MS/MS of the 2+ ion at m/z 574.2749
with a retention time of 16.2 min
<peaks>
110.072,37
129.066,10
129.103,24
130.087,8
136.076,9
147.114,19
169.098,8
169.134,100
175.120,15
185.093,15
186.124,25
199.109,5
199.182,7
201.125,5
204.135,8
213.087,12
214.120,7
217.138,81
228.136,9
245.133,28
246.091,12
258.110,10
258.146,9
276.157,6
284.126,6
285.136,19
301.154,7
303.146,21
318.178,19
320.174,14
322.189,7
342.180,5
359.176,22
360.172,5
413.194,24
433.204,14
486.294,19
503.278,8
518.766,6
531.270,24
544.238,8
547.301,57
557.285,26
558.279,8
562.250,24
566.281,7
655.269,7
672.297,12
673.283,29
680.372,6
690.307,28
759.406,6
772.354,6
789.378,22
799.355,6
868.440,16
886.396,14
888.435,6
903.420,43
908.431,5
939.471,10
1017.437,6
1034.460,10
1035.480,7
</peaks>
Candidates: {"LMNVQEDNGK": 0.99}
Modifications: none | Elemental formula: C46H78N14O18S | Precursor neutral mass: 1146.535 Da
Fragment ions: 147.114 (y1), 204.135 (y2), 318.178 (y3), 433.204 (y4), 562.250 (y5), 690.307 (y6), 789.378 (y7), 903.420 (y8), 1034.460 (y9), 245.133 (b2), 359.176 (b3), 129.103 (y1-H2O), 130.087 (y1-NH3), 186.124 (y2-H2O), 301.154 (y3-NH3), 544.238 (y5-H2O), 672.297 (y6-H2O), 673.283 (y6-NH3), 772.354 (y7-NH3), 886.396 (y8-NH3), 1017.437 (y9-NH3), 217.138 (a2), 342.180 (internal NVQ)

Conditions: The peptides come from proteins digested with trypsin. Ions fragmented via HCD.